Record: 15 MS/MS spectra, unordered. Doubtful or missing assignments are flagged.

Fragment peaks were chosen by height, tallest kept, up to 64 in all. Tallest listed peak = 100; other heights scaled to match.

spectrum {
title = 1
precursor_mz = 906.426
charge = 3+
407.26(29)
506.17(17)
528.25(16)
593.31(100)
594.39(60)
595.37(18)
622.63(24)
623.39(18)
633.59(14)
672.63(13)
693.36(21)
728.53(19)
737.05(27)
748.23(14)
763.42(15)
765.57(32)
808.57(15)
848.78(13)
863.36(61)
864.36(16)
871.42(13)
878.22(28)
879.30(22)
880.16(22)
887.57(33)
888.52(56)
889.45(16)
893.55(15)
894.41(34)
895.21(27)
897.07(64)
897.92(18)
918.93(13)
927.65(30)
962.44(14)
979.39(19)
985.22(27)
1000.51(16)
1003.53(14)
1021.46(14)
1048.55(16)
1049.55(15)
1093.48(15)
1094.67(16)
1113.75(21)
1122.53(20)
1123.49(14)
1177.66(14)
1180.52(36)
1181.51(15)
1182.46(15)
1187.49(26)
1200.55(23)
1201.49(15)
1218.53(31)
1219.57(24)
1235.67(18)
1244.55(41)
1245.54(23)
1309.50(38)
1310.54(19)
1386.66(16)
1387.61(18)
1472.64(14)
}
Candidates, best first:
1) RTVGNPFDLTNEQGPQVDQEQTDK as its M+1 isotope, probability 45%
2) RTVGNPFDLTNEQ(deam)GPQVDQEQTDK, probability 20%
3) RTVGNPFDLTN(deam)EQGPQVDQEQTDK, probability 10%
4) anything else, probability 25%
Neutral mass: 2716.256 Da (M+1 peak)
Peak annotations (first sequence): 528.25 [b5] | 737.05 [b13²⁺] | 748.23 [y6] | 765.57 [b14²⁺] | 808.57 [y14²⁺] | 863.36 [y7] | 864.36 [y7 M+1] | 878.22 [b16²⁺] | 887.57 [b8] | 927.65 [b17²⁺] | 962.44 [y8] | 985.22 [b18²⁺] | 1000.51 [b9] | 1113.75 [b20²⁺] | 1177.66 [b21²⁺] | 1180.52 [y21²⁺] | 1187.49 [y10] | 1244.55 [y11] | 1245.54 [y11 M+1] | 1472.64 [b13]

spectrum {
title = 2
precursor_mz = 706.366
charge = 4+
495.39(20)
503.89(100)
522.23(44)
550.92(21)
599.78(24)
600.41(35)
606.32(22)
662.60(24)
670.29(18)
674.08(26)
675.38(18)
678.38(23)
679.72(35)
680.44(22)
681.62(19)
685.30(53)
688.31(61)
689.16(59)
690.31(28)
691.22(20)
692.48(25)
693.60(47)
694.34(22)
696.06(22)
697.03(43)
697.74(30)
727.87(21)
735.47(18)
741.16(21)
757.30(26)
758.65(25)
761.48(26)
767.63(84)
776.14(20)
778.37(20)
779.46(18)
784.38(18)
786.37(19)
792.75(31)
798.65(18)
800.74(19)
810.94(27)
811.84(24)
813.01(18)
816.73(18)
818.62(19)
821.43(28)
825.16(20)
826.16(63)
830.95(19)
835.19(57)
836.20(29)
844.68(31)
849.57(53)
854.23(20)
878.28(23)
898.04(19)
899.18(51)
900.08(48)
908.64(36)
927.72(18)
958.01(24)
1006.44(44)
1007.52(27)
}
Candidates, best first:
1) VAELEAIVEKEIQDTFPSSNVFVTR as its M+1 isotope, probability 25%
2) VAELEAIVEKEIQ(deam)DTFPSSNVFVTR, probability 25%
3) anything else, probability 50%
A deamidated peptide is hard to tell from a heavier isotope of the unmodified one.
Neutral mass: 2821.435 Da (M+1 peak)
Peak annotations (first sequence): 522.23 [y4] | 685.30 [y12²⁺] | 735.47 [y6] | 784.38 [b14²⁺] | 835.19 [b15²⁺] | 908.64 [b16²⁺] | 1006.44 [y9] | 1007.52 [y9 M+1]

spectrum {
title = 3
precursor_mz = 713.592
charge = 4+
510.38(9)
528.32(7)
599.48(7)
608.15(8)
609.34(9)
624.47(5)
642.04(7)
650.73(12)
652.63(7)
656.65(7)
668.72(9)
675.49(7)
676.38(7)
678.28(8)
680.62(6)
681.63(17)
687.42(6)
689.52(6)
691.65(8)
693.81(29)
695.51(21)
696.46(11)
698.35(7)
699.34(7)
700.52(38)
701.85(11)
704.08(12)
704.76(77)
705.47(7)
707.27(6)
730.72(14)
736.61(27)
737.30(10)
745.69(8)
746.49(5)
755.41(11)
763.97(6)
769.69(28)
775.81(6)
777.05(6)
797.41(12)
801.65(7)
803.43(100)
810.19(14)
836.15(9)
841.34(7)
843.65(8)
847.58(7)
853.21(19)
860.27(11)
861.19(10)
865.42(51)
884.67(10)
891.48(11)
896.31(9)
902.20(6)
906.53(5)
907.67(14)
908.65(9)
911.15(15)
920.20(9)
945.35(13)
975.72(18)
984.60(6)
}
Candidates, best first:
1) QESVTVEKETTQENVEKSEGNVEEK as its M+1 isotope, probability 80%
2) QESVTVEKETTQEN(deam)VEKSEGNVEEK, probability 15%
A deamidated peptide is hard to tell from a heavier isotope of the unmodified one.
Protein match: Uncharacterized protein (CGI_10001806, K1Q6L0) | Protein positions: 137-161 | Organism: Magallana gigas | Neutral mass: 2850.339 Da (M+1 peak)
Peak annotations (first sequence): 510.38 [y9²⁺] | 681.63 [y12²⁺] | 755.41 [b7-H2O] | 803.43 [y21³⁺] | 865.42 [y23³⁺] | 891.48 [y8] | 911.15 [y16²⁺] | 975.72 [y17²⁺]

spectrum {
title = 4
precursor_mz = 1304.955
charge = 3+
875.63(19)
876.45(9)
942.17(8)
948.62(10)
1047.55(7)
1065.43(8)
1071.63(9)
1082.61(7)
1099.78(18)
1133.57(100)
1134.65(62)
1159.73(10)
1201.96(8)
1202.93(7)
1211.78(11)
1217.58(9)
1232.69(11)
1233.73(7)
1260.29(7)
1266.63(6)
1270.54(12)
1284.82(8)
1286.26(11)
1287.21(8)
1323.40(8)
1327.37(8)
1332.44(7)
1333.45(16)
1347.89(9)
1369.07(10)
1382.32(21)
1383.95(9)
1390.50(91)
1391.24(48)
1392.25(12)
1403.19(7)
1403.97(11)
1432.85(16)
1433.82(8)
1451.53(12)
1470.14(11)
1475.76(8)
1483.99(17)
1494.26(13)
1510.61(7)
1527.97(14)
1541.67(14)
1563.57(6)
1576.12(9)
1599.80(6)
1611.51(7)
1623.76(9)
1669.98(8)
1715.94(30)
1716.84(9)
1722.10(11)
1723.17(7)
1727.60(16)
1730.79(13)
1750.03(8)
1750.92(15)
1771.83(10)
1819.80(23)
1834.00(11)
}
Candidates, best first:
1) TLAAISSSTDPSSYEGFGPYMPGYSLVPYN(deam)DLAALEK, probability 35%
2) anything else, probability 65%
Neutral mass: 3911.843 Da
Peak annotations: 1071.63 [y19²⁺] | 1201.96 [y22²⁺] | 1266.63 [y23²⁺] | 1390.50 [b27²⁺] | 1391.24 [y25²⁺] | 1483.99 [y27²⁺] | 1510.61 [b15] | 1541.67 [y28²⁺] | 1727.60 [b33²⁺] | 1750.92 [y16] | 1771.83 [b18] | 1819.80 [b35²⁺]

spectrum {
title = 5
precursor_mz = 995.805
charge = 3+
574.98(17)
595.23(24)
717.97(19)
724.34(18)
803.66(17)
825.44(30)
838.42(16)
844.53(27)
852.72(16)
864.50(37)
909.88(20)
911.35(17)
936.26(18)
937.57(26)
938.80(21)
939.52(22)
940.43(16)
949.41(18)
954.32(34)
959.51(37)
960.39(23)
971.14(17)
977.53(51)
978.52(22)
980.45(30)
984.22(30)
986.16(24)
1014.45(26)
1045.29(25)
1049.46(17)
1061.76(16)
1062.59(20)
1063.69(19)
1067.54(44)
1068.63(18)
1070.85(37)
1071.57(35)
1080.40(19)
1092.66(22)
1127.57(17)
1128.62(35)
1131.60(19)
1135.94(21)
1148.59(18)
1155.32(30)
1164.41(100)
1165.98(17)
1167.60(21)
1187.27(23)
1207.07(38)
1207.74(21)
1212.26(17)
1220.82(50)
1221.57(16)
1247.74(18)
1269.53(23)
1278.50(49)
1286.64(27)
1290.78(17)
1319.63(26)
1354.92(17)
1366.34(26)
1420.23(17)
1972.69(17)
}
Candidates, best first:
1) GTVTWIADPGEYTVNDVVLETEFDGEK as its M+1 isotope, probability 90%
Molecular formula: C133H198N30O48 | Share of listed intensity explained: 40% | Backbone bonds with an ion: 13 of 26 | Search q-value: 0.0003 | Neutral mass: 2984.393 Da (M+1 peak)
Peak annotations: 595.23 [y5] | 724.34 [y6] | 825.44 [y7] | 844.53 [b8] | 909.88 [b17²⁺] | 954.32 [y8] | 959.51 [b18²⁺] | 980.45 [b10-H2O] | 1049.46 [y9-H2O] | 1067.54 [y9] | 1068.63 [y9 M+1] | 1070.85 [y19²⁺] | 1127.57 [b11] | 1128.62 [y20²⁺] | 1148.59 [y10-H2O] | 1155.32 [y21-H2O²⁺] | 1164.41 [y21²⁺] | 1220.82 [y22²⁺] | 1247.74 [y11-H2O] | 1269.53 [b23²⁺] | 1290.78 [b12]

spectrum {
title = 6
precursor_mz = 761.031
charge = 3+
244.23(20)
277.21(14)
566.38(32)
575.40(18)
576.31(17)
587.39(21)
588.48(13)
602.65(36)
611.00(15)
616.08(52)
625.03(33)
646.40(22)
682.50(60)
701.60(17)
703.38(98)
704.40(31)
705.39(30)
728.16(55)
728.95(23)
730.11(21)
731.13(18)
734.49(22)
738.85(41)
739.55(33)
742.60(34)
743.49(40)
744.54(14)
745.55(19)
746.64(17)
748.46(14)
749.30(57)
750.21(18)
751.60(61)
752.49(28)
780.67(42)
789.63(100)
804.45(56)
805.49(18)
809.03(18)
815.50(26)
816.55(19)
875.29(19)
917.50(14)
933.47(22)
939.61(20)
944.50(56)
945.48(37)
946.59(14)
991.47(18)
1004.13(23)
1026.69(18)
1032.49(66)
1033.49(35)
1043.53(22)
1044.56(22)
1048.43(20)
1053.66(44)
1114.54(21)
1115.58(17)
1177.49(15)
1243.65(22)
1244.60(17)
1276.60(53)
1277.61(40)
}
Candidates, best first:
1) EVYEHVYQTVDITGNEEVR as its M+1 isotope, probability 99%
Molecular formula: C99H150N26O36 | Share of listed intensity explained: 42% | Backbone bonds with an ion: 13 of 18 | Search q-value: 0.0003 | Protein match: Protein lin-7 homolog (CGI_10020984, K1PTW4) | Protein positions: 52-70 | Organism: Magallana gigas | Neutral mass: 2280.071 Da (M+1 peak)
Peak annotations: 566.38 [y10²⁺] | 575.40 [b9²⁺] | 587.39 [y15³⁺] | 625.03 [b10²⁺] | 646.40 [y5] | 682.50 [b11²⁺] | 703.38 [y6] | 704.40 [y6 M+1] | 738.85 [b12²⁺] | 789.63 [b13²⁺] | 804.45 [y7] | 805.49 [y7 M+1] | 809.03 [b14-H2O²⁺] | 875.29 [b15²⁺] | 917.50 [y8] | 939.61 [b16²⁺] | 1004.13 [b17²⁺] | 1026.69 [y17²⁺] | 1032.49 [y9] | 1033.49 [y9 M+1] | 1044.56 [b18-H2O²⁺] | 1048.43 [b8] | 1053.66 [b18²⁺]

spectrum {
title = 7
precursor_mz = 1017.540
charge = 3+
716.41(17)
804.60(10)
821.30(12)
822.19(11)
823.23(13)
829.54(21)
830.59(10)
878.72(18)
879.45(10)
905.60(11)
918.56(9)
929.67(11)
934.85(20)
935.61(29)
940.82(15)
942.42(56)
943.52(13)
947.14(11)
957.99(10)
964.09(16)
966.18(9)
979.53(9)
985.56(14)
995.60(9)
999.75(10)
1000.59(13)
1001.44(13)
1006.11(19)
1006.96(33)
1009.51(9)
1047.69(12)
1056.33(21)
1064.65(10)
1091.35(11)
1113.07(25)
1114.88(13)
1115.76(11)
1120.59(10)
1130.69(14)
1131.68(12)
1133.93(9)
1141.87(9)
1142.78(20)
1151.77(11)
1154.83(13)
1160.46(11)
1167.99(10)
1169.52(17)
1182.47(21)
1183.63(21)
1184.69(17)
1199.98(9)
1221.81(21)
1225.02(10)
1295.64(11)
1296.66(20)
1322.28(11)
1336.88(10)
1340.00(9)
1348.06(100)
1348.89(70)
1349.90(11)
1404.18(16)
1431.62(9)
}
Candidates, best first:
1) NNKPVNTSILN(deam)PLVHLLGDDAAC(cam)IAYVK, probability 25%
2) NNKPVN(deam)TSILNPLVHLLGDDAAC(cam)IAYVK, probability 5%
3) anything else, probability 70%
The doubt is over which residue is modified.
Neutral mass: 3049.598 Da
Peak annotations (first sequence): 823.23 [y15²⁺] | 878.72 [b16²⁺] | 879.45 [y16²⁺] | 985.56 [y18²⁺] | 1182.47 [y11] | 1295.64 [y12] | 1348.06 [y25²⁺]

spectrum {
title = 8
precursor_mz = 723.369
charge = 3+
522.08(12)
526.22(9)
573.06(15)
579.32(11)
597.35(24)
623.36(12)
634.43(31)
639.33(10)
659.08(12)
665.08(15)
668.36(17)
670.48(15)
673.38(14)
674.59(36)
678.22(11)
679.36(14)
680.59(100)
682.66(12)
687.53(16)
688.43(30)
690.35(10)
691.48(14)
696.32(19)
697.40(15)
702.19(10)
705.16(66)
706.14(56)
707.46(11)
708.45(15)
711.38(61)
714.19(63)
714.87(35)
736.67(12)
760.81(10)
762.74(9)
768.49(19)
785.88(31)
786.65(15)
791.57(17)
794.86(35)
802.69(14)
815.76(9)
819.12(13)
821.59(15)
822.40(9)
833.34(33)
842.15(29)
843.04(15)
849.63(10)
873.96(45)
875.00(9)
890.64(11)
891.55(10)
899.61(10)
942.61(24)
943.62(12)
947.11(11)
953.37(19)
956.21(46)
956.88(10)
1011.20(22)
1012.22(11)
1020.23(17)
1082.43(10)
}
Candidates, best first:
1) KKLDFSGDDQTVHVAGGQHK as its M+1 isotope, probability 99%
Molecular formula: C93H147N29O31 | Share of listed intensity explained: 29% | Backbone bonds with an ion: 9 of 19 | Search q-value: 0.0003 | Neutral mass: 2167.085 Da (M+1 peak)
Peak annotations: 526.22 [y5] | 597.35 [y6] | 680.59 [y19³⁺] | 696.32 [y7 or y13²⁺] | 768.49 [y15²⁺] | 785.88 [b14²⁺] | 821.59 [b15²⁺] | 833.34 [y8] | 842.15 [y16²⁺] | 899.61 [y17²⁺] | 942.61 [b18²⁺] | 956.21 [y18²⁺] | 1011.20 [b19²⁺ or y19-H2O²⁺] | 1020.23 [y19²⁺]

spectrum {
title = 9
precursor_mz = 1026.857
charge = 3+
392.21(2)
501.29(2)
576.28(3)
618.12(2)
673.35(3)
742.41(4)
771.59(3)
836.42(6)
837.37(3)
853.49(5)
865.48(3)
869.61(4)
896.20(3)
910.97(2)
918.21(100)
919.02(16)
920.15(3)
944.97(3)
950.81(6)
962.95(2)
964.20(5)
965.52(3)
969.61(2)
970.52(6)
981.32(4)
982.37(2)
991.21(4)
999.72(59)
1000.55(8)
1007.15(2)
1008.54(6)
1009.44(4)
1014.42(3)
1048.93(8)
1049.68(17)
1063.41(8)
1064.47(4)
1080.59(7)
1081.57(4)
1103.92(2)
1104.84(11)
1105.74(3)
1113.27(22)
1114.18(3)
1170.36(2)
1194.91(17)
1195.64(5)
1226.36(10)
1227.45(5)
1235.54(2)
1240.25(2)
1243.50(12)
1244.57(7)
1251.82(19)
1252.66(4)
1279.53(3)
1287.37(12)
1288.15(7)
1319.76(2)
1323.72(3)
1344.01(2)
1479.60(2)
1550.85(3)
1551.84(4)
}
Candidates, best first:
1) DLYLANYQVYPPVEDQAKPLTNLQER as its M+1 isotope, probability 55%
2) DLYLANYQ(deam)VYPPVEDQAKPLTNLQER, probability 20%
3) DLYLAN(deam)YQVYPPVEDQAKPLTNLQER, probability 15%
Neutral mass: 3077.549 Da (M+1 peak)
Peak annotations (first sequence): 392.21 [b3] | 576.28 [b5] | 673.35 [b6-NH3] | 771.59 [y13²⁺] | 836.42 [b7-NH3] | 837.37 [b7-NH3 M+1] | 853.49 [b7] | 869.61 [y15²⁺] | 918.21 [y16²⁺] | 970.52 [y8] | 999.72 [y17²⁺] | 1048.93 [y18²⁺] | 1063.41 [b9-NH3] | 1064.47 [b9-NH3 M+1] | 1113.27 [y19²⁺] | 1194.91 [y20²⁺] | 1243.50 [b10] | 1244.57 [b10 M+1] | 1251.82 [y21²⁺] | 1287.37 [y22²⁺] | 1344.01 [y23²⁺]

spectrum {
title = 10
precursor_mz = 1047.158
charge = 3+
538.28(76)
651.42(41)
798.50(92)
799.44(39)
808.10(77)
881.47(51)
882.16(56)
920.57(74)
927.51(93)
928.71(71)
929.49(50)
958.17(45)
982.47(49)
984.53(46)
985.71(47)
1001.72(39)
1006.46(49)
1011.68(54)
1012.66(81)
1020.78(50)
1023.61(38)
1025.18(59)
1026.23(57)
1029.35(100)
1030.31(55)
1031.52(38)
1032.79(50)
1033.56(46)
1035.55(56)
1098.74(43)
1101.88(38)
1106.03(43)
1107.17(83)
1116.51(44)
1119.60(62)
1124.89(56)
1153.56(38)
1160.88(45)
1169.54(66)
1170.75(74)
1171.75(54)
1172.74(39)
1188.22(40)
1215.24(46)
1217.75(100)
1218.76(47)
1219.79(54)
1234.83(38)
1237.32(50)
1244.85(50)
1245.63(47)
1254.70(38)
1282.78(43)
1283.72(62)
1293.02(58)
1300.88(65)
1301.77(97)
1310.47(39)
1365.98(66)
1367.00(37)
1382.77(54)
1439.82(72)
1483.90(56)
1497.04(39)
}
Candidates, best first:
1) YEDFHSFMENLQSEVIELEFLEFSR as its M+1 isotope, probability 65%
2) YEDFHSFMEN(deam)LQSEVIELEFLEFSR, probability 15%
3) YEDFHSFMENLQ(deam)SEVIELEFLEFSR, probability 10%
A deamidated peptide is hard to tell from a heavier isotope of the unmodified one.
Neutral mass: 3138.452 Da (M+1 peak)
Peak annotations (first sequence): 538.28 [y4] | 651.42 [y5] | 798.50 [y6] | 927.51 [y7] | 985.71 [b16²⁺] | 1169.54 [y9] | 1244.85 [b20²⁺] | 1282.78 [y10] | 1293.02 [y21²⁺] | 1365.98 [b22²⁺ or y22²⁺]

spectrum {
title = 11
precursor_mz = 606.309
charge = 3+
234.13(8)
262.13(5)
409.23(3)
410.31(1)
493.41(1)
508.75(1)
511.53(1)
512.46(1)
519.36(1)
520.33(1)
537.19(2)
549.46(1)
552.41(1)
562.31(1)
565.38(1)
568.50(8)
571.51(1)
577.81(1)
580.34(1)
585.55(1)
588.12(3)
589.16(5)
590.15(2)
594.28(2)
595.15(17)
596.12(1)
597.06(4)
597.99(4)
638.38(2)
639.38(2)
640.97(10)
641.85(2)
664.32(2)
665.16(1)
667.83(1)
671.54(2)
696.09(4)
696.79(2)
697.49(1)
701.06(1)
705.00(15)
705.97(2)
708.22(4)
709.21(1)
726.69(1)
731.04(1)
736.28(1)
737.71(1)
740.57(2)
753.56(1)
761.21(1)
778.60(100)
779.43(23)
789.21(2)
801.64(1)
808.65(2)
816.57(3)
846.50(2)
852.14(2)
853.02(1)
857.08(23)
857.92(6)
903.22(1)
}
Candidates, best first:
1) LFYGC(cam)RKLPSGEFN(deam)K, probability 85%
2) NFFQGSLVDIEYEKK, probability 5%
The fragments do not clearly separate these candidates.
Molecular formula: C83H125N21O23S | Share of listed intensity explained: 51% | Backbone bonds with an ion: 5 of 14 | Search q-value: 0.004 | Protein match: RING-type E3 ubiquitin transferase (CGI_10006635, K1QZS0) | Protein positions: 48-62 | Organism: Magallana gigas | Neutral mass: 1815.905 Da
Peak annotations (first sequence): 262.13 [y2] | 409.23 [y3] | 568.50 [b9²⁺] | 589.16 [y10²⁺] | 595.15 [y5] | 596.12 [y5 M+1] | 696.09 [b12-H2O²⁺] | 705.00 [b12²⁺] | 778.60 [b13²⁺]

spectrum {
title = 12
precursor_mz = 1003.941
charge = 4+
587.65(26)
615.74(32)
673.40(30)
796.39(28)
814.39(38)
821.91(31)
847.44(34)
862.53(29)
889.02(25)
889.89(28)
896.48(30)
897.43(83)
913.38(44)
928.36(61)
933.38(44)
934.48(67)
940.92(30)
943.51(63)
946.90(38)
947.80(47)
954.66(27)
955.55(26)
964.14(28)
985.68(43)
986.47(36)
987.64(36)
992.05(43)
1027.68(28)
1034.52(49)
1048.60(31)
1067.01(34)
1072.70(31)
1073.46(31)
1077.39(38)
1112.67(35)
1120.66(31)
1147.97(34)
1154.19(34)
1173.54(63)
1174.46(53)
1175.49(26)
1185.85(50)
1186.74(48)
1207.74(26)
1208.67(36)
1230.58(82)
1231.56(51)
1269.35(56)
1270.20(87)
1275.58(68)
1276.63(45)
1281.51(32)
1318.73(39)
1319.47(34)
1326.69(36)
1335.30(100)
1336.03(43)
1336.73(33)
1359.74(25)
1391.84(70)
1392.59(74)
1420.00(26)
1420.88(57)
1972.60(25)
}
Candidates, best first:
1) EYMETQMGPDYYYGR(cit)PYPQPAMIGPYVYDMETR, probability 35%
2) anything else, probability 65%
Neutral mass: 4011.735 Da
Peak annotations: 587.65 [y9²⁺] | 673.40 [b11²⁺] | 796.39 [y6-H2O] | 814.39 [y6] | 896.48 [y7-NH3 or b7-NH3] | 913.38 [y7 or b7] | 934.48 [y16²⁺] | 943.51 [b15²⁺] | 992.05 [b16²⁺] | 1034.52 [y26³⁺] | 1073.46 [b17²⁺] | 1120.66 [y28³⁺] | 1173.54 [y9] | 1174.46 [y9 M+1] | 1185.85 [b19²⁺] | 1230.58 [y10] | 1231.56 [y10 M+1] | 1270.20 [b21²⁺] | 1336.03 [b22²⁺] | 1392.59 [b23²⁺] | 1420.88 [b24²⁺]

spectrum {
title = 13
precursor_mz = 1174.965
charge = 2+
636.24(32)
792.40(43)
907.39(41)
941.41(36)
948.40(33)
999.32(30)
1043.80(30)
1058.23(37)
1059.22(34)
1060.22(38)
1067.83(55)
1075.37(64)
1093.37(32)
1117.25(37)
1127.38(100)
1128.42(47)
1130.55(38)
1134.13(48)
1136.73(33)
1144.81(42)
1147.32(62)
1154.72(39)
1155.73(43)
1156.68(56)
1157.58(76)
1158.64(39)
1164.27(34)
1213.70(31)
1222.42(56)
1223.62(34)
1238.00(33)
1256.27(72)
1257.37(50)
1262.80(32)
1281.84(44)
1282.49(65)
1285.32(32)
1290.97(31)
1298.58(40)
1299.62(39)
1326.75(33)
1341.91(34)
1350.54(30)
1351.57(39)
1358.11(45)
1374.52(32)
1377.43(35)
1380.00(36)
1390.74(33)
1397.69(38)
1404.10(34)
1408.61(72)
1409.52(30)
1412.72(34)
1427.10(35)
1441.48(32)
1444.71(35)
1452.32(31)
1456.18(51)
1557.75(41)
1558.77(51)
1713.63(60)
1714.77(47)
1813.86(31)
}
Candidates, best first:
1) FGPTC(cam)ELSDC(cam)NQQTSSDC(cam)NK as its M+1 isotope, probability 45%
2) DYEEVGVDSVEGEGEEEGEEY, probability 15%
3) anything else, probability 40%
The fragments do not clearly separate these candidates.
Neutral mass: 2347.915 Da (M+1 peak)
Peak annotations (first sequence): 1067.83 [y9] | 1281.84 [b11] | 1341.91 [y11]

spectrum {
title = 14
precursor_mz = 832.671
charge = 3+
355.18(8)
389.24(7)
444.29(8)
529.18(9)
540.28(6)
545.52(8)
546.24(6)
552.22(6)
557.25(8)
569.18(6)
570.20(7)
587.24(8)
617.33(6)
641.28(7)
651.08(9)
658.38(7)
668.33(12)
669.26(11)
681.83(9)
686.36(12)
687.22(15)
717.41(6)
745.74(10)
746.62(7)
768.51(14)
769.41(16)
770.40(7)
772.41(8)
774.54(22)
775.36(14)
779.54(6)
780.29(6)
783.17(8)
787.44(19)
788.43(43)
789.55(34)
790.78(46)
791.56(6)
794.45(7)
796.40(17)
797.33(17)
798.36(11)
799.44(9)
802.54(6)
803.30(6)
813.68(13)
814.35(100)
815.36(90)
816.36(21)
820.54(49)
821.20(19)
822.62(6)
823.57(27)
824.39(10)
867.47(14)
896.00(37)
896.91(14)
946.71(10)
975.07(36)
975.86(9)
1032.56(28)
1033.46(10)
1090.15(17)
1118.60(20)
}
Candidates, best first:
1) DGSGDDGTGGEGGASGQGPSSSGGEEKR as its M+1 isotope, probability 85%
2) anything else, probability 15%
Molecular formula: C93H147N33O48 | Share of listed intensity explained: 23% | Backbone bonds with an ion: 9 of 27 | Neutral mass: 2494.991 Da (M+1 peak)
Peak annotations: 529.18 [b6-H2O] | 658.38 [y6-NH3] | 681.83 [y14²⁺] | 687.22 [b8-H2O] | 717.41 [y15²⁺] | 745.74 [y16²⁺] | 774.54 [y17²⁺] | 867.47 [y19²⁺ or b21²⁺] | 896.00 [y20²⁺] | 946.71 [y21²⁺] | 975.07 [y22²⁺] | 1032.56 [y23²⁺ or b25²⁺] | 1090.15 [y24²⁺] | 1118.60 [y25²⁺]

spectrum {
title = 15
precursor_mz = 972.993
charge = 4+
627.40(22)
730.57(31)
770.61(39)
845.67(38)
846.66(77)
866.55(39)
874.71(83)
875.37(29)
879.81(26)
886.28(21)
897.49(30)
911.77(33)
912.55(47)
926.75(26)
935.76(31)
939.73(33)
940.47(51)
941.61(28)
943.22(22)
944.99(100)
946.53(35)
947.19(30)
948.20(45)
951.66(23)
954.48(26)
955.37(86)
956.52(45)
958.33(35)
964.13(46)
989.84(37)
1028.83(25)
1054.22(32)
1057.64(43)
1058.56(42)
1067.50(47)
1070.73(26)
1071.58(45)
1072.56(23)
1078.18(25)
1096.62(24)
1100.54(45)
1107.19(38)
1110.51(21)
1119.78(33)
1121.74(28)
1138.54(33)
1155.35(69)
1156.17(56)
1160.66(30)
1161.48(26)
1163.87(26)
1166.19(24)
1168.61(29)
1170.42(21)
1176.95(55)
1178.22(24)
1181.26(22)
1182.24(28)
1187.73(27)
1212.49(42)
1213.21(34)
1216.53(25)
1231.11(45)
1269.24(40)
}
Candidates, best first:
1) ELPDEDKIELAVINPAYVMGPVIN(deam)GSMSTSSEVVKR, probability 45%
2) ELPDEDKIELAVIN(deam)PAYVMGPVINGSMSTSSEVVKR, probability 35%
3) anything else, probability 20%
The doubt is over which residue is modified.
Neutral mass: 3887.943 Da
Peak annotations (first sequence): 627.40 [b11²⁺ or y18³⁺] | 846.66 [y24³⁺ or y16²⁺] | 879.81 [y25³⁺] | 940.47 [b8 or y18²⁺] | 1107.19 [y21²⁺] | 1212.49 [y23²⁺] | 1216.53 [y34³⁺] | 1269.24 [y24²⁺]

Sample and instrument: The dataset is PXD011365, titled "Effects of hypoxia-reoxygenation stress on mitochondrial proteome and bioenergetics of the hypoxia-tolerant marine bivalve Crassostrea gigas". The sample analysed here came from Magallana gigas. The study asks how hypoxia-reoxygenation stress changes mitochondrial function and the mitochondrial proteome and phosphoproteome of the hypoxia-tolerant Pacific oyster. Gill mitochondria from oysters exposed to normoxia (control), 24 h hypoxia, or hypoxia followed by 1 h reoxygenation were analysed. Total mitochondrial proteome (n=3 per condition) and phosphoprotein-enriched fractions (n=5 per condition) were measured. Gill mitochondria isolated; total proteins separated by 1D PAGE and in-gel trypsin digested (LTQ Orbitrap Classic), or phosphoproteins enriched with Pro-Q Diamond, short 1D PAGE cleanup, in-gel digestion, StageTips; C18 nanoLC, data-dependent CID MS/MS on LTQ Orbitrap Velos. Enzyme used for proteolysis: trypsin. Fragment tolerance: 0.5 m/z.